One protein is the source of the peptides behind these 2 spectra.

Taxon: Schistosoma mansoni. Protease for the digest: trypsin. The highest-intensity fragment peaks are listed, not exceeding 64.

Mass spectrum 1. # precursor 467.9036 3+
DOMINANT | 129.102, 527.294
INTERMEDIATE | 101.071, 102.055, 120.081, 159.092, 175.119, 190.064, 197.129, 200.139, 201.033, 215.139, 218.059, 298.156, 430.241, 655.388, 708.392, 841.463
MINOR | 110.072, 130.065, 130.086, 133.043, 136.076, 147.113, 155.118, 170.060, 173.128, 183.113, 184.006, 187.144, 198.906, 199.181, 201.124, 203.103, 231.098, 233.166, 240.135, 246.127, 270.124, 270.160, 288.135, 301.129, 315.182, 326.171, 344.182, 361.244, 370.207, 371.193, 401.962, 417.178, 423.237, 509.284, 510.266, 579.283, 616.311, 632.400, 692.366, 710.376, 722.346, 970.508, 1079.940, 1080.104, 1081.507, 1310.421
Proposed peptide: GC[Carbamidomethyl]LTEWKPPTGR
Conf.: near certain
Fragment matches: 102.055 imm E, 133.043 imm C(cam), 159.092 imm W, 175.119 y_1, 187.144 int(LT-CO), 190.064 a_2, 197.129 int(LT-H2O), 203.103 int(TE-CO), 215.139 int(LT), 218.059 b_2, 231.098 int(TE), 315.182 int(WK), 326.171 int(LTE-H2O), 344.182 int(LTE), 417.178 int(TEW), 430.241 y_4, 509.284 y_5-H2O, 510.266 y_5-NH3, 527.294 y_5, 655.388 y_6, 841.463 y_7, 970.508 y_8

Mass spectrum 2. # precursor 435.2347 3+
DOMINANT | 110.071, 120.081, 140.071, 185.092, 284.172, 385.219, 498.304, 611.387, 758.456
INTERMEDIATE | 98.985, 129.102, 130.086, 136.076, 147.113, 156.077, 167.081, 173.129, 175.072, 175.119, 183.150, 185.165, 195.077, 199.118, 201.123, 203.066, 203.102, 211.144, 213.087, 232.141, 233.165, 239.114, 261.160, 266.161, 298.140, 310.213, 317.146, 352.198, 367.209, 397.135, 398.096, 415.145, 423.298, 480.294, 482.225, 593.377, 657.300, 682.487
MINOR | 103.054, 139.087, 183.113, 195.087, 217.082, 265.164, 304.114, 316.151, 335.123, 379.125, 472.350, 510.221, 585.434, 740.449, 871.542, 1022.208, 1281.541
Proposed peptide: ETDSLFLLTHK
Conf.: near certain
Fragment matches: 110.071 imm H, 120.081 imm F, 129.102 y_1-H2O, 130.086 y_1-NH3, 147.113 y_1, 173.129 int(SL-CO), 175.072 int(DS-CO), 183.113 int(SL-H2O), 201.123 int(SL), 203.066 int(DS), 203.102 a_2, 213.087 b_2-H2O, 217.082 int(TD), 233.165 int(LF-CO), 239.114 int(TH), 261.160 int(LF), 266.161 y_2-H2O, 284.172 y_2, 298.140 int(DSL-H2O), 304.114 int(TDS), 316.151 int(DSL), 352.198 int(LTH), 367.209 y_3-H2O, 385.219 y_3, 415.145 b_4-H2O, 480.294 y_4-H2O, 498.304 y_4, 593.377 y_5-H2O, 611.387 y_5, 740.449 y_6-H2O, 758.456 y_6, 871.542 y_7

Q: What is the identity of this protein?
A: DNA damage-binding protein 1 (A0A3Q0KTB3).

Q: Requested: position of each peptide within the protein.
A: ETDSLFLLTHK (73-83), GCLTEWKPPTGR (529-540).

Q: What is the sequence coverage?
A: Sequence coverage is 2% (23 of 1338 residues).